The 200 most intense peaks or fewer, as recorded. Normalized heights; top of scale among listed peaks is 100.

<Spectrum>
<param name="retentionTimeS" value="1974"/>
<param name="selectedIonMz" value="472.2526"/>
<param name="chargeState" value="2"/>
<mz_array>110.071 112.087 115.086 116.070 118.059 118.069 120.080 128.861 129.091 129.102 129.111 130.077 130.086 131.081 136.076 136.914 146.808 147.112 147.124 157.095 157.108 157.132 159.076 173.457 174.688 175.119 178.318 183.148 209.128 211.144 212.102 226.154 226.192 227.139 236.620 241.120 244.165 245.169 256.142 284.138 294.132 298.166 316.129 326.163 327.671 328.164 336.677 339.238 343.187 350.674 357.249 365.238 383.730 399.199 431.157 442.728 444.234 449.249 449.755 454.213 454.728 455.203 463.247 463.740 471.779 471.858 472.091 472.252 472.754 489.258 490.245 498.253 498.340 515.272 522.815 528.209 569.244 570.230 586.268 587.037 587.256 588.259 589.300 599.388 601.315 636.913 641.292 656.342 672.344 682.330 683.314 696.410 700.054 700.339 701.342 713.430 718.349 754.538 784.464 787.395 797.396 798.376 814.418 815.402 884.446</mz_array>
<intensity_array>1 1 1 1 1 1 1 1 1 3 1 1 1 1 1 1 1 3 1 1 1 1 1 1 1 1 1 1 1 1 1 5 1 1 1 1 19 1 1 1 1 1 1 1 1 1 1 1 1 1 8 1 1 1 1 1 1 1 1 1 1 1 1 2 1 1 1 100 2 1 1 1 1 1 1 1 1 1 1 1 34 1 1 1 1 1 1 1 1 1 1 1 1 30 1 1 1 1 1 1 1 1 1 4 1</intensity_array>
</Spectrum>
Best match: RWEDLPK 0.99
Modifications: none | Calculated mass: 942.4923 Da | Share of listed intensity explained: 93% | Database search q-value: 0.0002 | Residues the ladder does not order: E3-D4
Labelled peaks:
immonium R-NH3 112.087
y1-H2O 129.102
a1 129.111
y1-NH3 130.086
y1 147.112
int(LP-CO) 183.148
int(LP) 211.144
y2-H2O 226.154
y2-NH3 227.139
y2 244.165
y2 M+1 245.169
b4²⁺ 294.132
int(WE) 316.129
b2-NH3 326.163
y3-H2O 339.238
b2 343.187
b5²⁺ 350.674
y3 357.249
b6²⁺ 399.199
int(WED) 431.157
a3 444.234
b3-NH3 455.203
prec-H2O²⁺ 463.247
prec-NH3²⁺ 463.740
prec²⁺ 472.252
prec²⁺ M+1 472.754
b4-H2O 569.244
b4-NH3 570.230
b4 587.256
b4 M+1 588.259
y5 601.315
a5 672.344
b5-H2O 682.330
b5-NH3 683.314
b5 700.339
b5 M+1 701.342
y6 787.395
b6 797.396

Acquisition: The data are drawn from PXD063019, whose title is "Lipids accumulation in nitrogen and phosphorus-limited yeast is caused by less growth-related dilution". Species listed for the study: Yarrowia lipolytica and Rhodotorula toruloides. The sample: strain: IFO0880; material: cells; method: label-free data-dependent acquisition, Orbitrap Fusion Lumos. Digestion of the proteins employed trypsin. The peptide ions were fragmented by HCD.